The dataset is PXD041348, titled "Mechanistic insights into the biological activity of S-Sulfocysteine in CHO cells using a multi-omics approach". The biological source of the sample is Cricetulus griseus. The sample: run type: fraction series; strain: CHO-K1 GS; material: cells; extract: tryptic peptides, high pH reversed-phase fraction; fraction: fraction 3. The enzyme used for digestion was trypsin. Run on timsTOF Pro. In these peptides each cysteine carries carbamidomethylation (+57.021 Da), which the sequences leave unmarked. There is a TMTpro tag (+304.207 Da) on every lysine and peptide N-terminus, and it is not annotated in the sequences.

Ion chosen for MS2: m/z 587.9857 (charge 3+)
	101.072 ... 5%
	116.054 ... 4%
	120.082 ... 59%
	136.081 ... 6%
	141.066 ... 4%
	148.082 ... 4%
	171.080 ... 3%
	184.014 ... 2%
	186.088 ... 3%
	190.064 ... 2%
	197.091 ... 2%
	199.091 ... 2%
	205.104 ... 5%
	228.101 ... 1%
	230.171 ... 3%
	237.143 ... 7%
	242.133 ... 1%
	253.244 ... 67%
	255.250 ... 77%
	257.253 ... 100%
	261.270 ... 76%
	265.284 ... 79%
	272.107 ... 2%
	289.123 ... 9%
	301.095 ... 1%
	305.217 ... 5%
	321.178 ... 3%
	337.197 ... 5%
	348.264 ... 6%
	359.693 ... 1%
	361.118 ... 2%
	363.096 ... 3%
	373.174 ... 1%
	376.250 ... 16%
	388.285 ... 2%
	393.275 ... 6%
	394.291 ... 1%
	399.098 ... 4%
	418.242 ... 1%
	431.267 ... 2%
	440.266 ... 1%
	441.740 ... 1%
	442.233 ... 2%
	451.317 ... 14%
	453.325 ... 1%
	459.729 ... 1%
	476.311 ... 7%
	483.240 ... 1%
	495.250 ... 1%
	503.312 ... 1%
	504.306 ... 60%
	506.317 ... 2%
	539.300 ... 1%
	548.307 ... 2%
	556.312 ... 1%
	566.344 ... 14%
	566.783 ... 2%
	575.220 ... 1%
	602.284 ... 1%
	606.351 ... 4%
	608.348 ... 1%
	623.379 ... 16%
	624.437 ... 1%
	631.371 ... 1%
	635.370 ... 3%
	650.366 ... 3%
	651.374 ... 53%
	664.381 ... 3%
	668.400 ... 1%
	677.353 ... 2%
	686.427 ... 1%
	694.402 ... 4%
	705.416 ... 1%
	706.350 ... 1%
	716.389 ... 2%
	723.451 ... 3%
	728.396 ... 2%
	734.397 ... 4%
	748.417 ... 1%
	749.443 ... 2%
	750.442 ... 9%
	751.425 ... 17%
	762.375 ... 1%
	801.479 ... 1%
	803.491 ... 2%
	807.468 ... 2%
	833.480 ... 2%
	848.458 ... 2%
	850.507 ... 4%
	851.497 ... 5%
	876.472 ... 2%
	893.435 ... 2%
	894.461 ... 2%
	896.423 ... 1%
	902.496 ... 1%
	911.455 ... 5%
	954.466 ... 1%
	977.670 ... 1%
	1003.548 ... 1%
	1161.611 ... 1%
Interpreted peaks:
y1+: 451.317
y2+: 566.344
y3+: 694.402
y4+: 751.425
y5+: 911.455
b1+: 376.250
b2+: 504.306
b3+: 651.374
b4+: 750.442
b5+: 851.497
y4-NH3+: 734.397
y5-H2O+: 893.435
b5-H2O+: 833.480
a2+: 476.311
a3+: 623.379
F immonium: 120.082
Possible sequences:
* AQFVTCGQDK [high]
Modified residues: only the fixed ones; Calculated mass: 1760.9377 Da; Precursor error: -1.3 ppm; Bonds covered: 9 of 9; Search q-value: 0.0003; Measured neutral mass: 1760.935 Da